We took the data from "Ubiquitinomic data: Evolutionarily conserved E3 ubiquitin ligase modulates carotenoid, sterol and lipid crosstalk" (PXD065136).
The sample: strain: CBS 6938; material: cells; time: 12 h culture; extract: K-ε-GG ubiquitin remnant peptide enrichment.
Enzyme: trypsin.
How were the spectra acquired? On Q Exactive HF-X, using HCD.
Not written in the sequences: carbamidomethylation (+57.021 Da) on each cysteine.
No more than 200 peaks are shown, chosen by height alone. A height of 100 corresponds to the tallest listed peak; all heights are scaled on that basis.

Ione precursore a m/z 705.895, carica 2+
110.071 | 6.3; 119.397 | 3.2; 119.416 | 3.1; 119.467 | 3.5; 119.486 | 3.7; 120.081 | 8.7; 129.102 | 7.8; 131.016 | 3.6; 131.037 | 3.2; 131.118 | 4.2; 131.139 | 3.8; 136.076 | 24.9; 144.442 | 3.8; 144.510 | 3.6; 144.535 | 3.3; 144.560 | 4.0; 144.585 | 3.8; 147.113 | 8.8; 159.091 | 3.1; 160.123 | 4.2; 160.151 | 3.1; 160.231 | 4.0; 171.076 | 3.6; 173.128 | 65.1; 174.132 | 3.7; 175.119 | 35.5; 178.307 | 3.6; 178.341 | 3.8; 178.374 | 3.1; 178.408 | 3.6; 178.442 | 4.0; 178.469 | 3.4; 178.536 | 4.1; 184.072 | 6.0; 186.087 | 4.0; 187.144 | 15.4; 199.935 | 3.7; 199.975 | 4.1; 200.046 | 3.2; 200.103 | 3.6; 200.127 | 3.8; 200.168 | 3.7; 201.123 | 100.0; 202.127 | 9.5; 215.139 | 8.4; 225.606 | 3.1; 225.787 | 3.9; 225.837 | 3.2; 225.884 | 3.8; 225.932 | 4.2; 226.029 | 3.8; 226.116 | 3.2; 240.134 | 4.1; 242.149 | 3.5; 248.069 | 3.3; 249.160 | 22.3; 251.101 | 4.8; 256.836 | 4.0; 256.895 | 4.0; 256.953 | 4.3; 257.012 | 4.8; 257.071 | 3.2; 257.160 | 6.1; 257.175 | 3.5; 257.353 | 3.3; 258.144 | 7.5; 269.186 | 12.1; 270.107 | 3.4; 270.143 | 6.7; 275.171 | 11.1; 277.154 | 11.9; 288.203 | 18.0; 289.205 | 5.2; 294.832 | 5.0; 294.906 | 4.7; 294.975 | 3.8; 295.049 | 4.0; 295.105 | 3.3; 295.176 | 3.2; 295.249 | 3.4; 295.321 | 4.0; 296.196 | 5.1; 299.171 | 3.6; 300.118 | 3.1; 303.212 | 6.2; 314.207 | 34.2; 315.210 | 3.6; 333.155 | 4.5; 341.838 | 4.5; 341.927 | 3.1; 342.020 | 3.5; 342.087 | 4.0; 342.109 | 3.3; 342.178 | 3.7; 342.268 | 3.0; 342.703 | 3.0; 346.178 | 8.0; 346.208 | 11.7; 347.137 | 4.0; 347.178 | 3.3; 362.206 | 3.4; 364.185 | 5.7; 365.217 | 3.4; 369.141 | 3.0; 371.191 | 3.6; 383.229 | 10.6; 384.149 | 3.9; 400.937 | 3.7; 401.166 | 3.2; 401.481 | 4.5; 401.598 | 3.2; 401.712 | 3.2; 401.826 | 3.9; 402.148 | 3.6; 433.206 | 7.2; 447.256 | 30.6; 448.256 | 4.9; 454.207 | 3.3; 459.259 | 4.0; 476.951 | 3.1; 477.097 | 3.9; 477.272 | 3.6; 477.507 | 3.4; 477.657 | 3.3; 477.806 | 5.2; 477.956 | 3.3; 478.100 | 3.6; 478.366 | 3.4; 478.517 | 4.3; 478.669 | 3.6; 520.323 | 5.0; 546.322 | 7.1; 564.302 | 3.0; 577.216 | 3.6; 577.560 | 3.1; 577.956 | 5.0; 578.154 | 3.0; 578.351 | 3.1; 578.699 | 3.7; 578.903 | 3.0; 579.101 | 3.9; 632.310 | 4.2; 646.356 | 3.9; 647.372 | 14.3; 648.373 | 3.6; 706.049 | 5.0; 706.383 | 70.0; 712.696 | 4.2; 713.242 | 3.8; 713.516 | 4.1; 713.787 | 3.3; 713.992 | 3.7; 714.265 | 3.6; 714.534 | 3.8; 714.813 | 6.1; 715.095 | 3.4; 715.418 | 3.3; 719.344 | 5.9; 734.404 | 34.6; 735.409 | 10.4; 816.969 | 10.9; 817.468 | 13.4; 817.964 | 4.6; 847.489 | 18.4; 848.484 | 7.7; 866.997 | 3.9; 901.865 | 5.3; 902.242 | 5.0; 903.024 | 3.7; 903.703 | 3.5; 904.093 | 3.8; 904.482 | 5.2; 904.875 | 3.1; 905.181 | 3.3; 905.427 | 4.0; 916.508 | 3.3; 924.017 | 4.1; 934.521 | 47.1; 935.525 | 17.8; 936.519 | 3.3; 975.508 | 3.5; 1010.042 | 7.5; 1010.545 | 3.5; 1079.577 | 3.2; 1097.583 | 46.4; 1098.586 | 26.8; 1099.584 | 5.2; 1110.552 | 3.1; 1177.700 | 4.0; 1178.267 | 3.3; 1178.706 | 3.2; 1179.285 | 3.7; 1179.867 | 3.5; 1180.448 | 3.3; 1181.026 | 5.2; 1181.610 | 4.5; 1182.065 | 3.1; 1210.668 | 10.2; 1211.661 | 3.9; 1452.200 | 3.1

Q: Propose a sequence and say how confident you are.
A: SLIYSLSTVTAQK
Assignment confidence: confident

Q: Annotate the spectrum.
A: 201.12 = b_2+ | 173.13 = a_2+ | 934.52 = y_9+ | 1097.58 = y_10+ | 734.40 = y_7+ | 314.21 = b_3+ | 447.26 = y_4+ | 1098.59 = y_10+ isotope | 136.08 = immonium Y | 249.16 = int IY-CO | 847.49 = y_8+ | 935.53 = y_9+ isotope | 647.37 = y_6+ | 277.15 = int IY | 346.21 = y_3+ | 275.17 = y_2+ | 735.41 = y_7+ isotope | 1210.67 = y_11+ | 202.13 = b_2+ isotope | 147.11 = y_1+ | 346.18 = int IYS-H2O | 129.10 = y_1-H2O+ | 258.14 = y_2-NH3+ | 546.32 = y_5+ | 257.16 = y_2-H2O+ | 364.19 = int IYS | 1099.58 = y_10+ 2nd isotope | 296.20 = b_3-H2O+ | 448.26 = y_4+ isotope | 251.10 = int YS | 459.26 = b_4-H2O+ | 1211.66 = y_11+ isotope | 174.13 = a_2+ isotope | 200.10 = int AQ | 315.21 = b_3+ isotope | 648.37 = y_6+ isotope | 477.27 = b_4+ | 916.51 = y_9-H2O+ | 347.18 = int IYS-H2O isotope | 1079.58 = y_10-H2O+ | 564.30 = b_5+